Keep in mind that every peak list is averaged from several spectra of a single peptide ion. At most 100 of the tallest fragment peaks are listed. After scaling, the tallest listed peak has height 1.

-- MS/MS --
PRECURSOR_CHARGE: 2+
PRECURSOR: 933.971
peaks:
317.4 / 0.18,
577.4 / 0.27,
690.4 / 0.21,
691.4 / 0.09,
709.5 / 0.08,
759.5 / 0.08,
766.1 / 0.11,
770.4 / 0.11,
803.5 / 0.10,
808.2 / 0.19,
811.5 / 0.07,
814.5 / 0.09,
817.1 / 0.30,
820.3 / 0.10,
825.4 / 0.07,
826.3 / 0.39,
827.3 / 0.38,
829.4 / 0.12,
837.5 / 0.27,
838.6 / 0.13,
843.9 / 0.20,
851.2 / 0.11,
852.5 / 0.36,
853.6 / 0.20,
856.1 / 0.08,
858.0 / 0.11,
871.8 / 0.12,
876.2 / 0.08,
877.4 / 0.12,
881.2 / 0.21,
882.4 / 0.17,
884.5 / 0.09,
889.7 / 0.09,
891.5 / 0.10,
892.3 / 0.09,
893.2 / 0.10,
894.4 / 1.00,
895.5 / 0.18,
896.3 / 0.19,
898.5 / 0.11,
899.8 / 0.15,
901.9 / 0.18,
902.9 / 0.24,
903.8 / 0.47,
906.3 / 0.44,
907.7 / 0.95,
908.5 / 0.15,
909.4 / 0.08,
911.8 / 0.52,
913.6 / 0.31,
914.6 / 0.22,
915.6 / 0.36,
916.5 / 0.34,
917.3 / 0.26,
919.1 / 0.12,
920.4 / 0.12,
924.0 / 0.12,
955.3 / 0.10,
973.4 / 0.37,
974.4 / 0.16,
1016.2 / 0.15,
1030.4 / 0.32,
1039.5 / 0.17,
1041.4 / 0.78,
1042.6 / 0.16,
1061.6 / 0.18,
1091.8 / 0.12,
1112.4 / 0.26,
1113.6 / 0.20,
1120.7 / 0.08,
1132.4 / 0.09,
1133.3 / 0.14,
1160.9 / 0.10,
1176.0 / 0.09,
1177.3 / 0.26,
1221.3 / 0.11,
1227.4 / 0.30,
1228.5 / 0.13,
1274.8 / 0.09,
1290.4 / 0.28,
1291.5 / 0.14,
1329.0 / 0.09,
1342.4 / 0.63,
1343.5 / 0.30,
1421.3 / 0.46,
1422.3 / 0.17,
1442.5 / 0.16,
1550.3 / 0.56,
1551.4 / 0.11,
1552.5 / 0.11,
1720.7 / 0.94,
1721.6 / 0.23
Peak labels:
577.4 → y5
690.4 → y6
837.5 → y7
894.4 → y8
1041.4 → y9
1112.4 → y10
1227.4 → y11
1342.4 → y12
898.5 → y16++
826.3 → b8
973.4 → b9
1030.4 → b10
1177.3 → b11
1290.4 → b12
1720.7 → b16
820.3 → y7-NH3
876.2 → y8-H2O
808.2 → b8-H2O
955.3 → b9-H2O
691.4 → y6 isotope
838.6 → y7 isotope
895.5 → y8 isotope
974.4 → b9 isotope
1042.6 → y9 isotope
1113.6 → y10 isotope
1228.5 → y11 isotope
1291.5 → b12 isotope
1343.5 → y12 isotope
1721.6 → b16 isotope
Interpretation: ALQLVDDAFGM(ox)LMEGLK
Match confidence: 99%
Formula: C82H135N19O26S2
Explained intensity: 42%
Protein's organism: Rattus norvegicus

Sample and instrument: The biological source of the sample is Rattus norvegicus. The fragments were produced by CID. Fragment masses are of low resolution, good to about 0.5 m/z.